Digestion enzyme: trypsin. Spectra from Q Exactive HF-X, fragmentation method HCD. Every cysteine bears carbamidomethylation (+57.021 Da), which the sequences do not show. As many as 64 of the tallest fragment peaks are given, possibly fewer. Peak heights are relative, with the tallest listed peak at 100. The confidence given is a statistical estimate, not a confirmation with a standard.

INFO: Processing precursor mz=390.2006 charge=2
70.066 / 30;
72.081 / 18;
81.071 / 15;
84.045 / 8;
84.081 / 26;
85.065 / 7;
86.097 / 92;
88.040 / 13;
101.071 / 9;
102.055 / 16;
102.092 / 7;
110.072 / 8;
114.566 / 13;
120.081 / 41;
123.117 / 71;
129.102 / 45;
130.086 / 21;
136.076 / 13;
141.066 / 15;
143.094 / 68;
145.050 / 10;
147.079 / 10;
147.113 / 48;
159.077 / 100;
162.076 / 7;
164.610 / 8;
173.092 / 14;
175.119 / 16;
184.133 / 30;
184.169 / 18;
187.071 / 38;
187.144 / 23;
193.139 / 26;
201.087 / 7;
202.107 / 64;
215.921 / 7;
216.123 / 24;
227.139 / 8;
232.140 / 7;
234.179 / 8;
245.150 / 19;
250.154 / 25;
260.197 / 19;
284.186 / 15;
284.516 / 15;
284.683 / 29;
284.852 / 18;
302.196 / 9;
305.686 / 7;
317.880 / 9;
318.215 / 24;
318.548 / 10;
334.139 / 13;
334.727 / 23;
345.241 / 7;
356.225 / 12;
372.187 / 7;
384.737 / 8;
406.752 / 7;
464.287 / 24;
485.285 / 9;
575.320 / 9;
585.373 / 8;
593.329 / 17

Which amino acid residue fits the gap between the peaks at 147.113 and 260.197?
Spacing 113.084 -> leucine or isoleucine (L/I), residue mass 113.084.

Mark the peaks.
147.113 [y1+]; 260.197 [y2+]; 464.287 [y4+]; 593.329 [y5+]; 187.071 [b2+]; 129.102 [y1-H2O+]; 130.086 [y1-NH3+]; 575.320 [y5-H2O+]; 88.040 [a1+]; 159.077 [a2+]; 334.139 [EGF internal]; 84.045 [immonium E-H2O]; 84.081 [immonium K-NH3]; 86.097 [immonium L/I]; 102.055 [immonium E]; 120.081 [immonium F]

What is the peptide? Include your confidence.
DAEGFIK - 0.85

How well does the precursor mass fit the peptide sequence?
Using the theoretical m/z of 390.2003, one obtains an error of +0.7 ppm.

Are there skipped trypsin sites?
None were missed.